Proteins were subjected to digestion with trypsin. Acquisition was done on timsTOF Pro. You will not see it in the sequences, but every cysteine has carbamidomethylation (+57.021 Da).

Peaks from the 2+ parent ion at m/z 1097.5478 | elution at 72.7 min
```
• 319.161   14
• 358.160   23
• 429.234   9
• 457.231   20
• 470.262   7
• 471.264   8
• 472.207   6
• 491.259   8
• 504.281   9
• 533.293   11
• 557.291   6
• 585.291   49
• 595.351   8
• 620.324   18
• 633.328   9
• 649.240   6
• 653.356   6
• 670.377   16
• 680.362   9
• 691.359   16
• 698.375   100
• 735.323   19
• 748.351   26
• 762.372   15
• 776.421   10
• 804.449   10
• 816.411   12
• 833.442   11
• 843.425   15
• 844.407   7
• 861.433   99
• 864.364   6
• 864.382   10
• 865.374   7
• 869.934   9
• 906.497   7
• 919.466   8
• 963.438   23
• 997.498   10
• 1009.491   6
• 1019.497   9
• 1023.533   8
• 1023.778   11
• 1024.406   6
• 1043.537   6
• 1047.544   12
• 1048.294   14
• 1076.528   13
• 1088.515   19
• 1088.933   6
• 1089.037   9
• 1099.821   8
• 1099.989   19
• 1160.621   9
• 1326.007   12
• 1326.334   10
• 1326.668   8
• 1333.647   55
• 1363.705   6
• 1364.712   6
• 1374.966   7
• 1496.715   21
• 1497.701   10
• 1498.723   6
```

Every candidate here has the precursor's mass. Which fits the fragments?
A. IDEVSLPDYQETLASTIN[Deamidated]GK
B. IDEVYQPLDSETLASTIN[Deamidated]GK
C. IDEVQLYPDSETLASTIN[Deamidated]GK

Best fit: C
The number of matched b and y ions is 7 for A, 8 for B and 12 for C.

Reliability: strong, 95%
Fragment matches: 698.375: b6, 861.433: b7, 1333.647: y13, 585.291: b5, 358.160: b3, 1496.715: y14, 457.231: b4, 620.324: y6, 670.377: a6, 691.359: y7, 843.425: b7-H2O, 319.161: y3, 533.293: y5, 833.442: a7, 804.449: y8, 680.362: b6-H2O, 429.234: a4, 1089.037: prec-NH3++, 504.281: int VQLY, 470.262: int EVQL, 844.407: b7-NH3, 557.291: a5